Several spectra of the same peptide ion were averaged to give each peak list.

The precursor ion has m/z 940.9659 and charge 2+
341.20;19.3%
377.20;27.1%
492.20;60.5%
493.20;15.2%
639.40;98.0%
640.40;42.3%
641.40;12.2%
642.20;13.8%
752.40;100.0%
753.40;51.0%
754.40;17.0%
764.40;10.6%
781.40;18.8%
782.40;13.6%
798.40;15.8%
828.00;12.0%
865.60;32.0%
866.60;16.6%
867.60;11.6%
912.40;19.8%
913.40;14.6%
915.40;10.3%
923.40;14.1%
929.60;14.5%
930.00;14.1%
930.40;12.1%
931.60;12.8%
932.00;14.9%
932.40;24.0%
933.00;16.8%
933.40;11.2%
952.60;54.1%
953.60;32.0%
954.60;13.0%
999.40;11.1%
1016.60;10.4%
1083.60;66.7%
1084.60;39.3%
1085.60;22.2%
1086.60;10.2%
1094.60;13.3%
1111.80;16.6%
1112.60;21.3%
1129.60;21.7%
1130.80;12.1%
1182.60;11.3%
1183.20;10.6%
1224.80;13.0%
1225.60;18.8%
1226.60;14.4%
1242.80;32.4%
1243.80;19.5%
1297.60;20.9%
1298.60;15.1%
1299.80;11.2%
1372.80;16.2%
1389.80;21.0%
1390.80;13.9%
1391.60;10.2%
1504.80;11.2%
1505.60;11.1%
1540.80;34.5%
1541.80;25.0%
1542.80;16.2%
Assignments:
y3 +MAR: 377.20
y4 +D: 492.20
y5 +F: 639.40
y6 +L: 752.40
y7 +L: 865.60
y8 +S: 952.60
y9 +M: 1083.60
y10 +V: 1182.60
y11 +D: 1297.60
y13 +NE: 1540.80
b3 +NLI: 341.20
b7: 798.40
b8 +M: 929.60
b9 +S: 1016.60
b10 +L: 1129.60
b11 +L: 1242.80
b12 +F: 1389.80
b13 +D: 1504.80
b7-NH3: 781.40
b8-NH3: 912.40
b10-NH3: 1112.60
b11-NH3: 1225.60
b12-NH3: 1372.80
precursor-H2O++: 932.00
y4 isotope: 493.20
y5 isotope: 640.40
y6 isotope: 753.40
y7 isotope: 866.60
b8-NH3 isotope: 913.40
y8 isotope: 953.60
y9 isotope: 1084.60
b11-NH3 isotope: 1226.60
b11 isotope: 1243.80
y11 isotope: 1298.60
b12 isotope: 1390.80
y13 isotope: 1541.80
Peptide matches:
1) NLINEDVMSLLFDMAR - near certain
Calculated monoisotopic mass: 1879.9172 Da
Backbone bonds with an ion: 10 of 15

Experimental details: Sample from Danio rerio. The technique used to fragment the peptides was CID. Fragments were measured at unit resolution, so match them within 0.5 m/z.